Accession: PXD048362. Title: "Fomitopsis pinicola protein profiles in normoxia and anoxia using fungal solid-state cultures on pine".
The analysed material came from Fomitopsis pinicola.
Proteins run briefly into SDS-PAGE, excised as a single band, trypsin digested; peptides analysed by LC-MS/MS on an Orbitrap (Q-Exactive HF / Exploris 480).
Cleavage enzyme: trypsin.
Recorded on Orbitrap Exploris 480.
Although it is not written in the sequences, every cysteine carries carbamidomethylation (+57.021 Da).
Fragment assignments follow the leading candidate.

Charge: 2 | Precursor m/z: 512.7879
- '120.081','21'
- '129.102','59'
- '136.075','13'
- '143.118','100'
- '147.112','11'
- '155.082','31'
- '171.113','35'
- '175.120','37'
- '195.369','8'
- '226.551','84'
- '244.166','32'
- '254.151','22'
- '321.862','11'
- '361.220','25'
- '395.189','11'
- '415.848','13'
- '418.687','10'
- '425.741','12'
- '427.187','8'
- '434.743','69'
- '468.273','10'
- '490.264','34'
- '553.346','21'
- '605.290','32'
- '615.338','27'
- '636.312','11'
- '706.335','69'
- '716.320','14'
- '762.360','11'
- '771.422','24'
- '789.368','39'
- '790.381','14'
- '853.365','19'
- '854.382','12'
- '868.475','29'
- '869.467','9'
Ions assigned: 175.12: y1 +R, 468.27: y4 +HGV, 615.34: y5 +F, 771.42: y7 +GV, 868.48: y8 +P, 434.74: y8^2, 254.15: b3 +GVP, 129.10: a2, 120.08: imm. F
Putative peptide: GVPGVFHGVR
Confidence: 99%
Alternative assignments: -
Theoretical neutral mass: 1023.5614 Da; Share of listed intensity explained: 30%; Backbone bonds with an ion: 5 of 9; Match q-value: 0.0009; Observed mass: 1023.561 Da
Likely also present: GLM(ox)TDESVR, 2+, precursor 512.24. Ions: 171.11: b2, 361.22: y3, 490.26: y4, 605.29: y5, 706.34: y6